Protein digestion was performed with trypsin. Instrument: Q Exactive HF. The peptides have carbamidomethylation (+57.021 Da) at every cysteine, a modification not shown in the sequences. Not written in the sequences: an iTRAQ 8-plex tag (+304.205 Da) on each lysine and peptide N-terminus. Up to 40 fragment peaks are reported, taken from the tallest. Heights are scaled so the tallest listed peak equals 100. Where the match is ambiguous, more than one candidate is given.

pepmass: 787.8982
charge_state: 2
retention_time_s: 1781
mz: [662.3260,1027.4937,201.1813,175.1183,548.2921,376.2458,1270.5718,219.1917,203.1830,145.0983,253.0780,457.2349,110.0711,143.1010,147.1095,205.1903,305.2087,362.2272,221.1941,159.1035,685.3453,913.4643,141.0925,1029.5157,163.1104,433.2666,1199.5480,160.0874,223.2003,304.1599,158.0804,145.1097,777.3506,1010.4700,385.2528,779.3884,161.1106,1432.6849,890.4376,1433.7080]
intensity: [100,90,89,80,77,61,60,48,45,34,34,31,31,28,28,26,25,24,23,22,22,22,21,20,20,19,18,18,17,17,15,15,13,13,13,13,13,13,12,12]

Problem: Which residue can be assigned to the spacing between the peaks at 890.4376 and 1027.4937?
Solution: It works out to 137.0561, which fits histidine (H) (residue mass 137.0589).

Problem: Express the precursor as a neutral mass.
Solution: Subtract 1.00728 from the m/z and multiply the result by 2: 1573.782 Da.

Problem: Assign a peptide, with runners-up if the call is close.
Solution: AGN(+0.98)HIDIMNER, probability 99%

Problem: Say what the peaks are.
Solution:
175.1183: y1
304.1599: y2
662.3260: y5
777.3506: y6
890.4376: y7
1027.4937: y8
1199.5480: y10
376.2458: b1
433.2666: b2
548.2921: b3
685.3453: b4
913.4643: b6
457.2349: b6^2
1010.4700: y8-17
779.3884: parent-17^2
110.0711: immonium H
305.2087: cleaved tag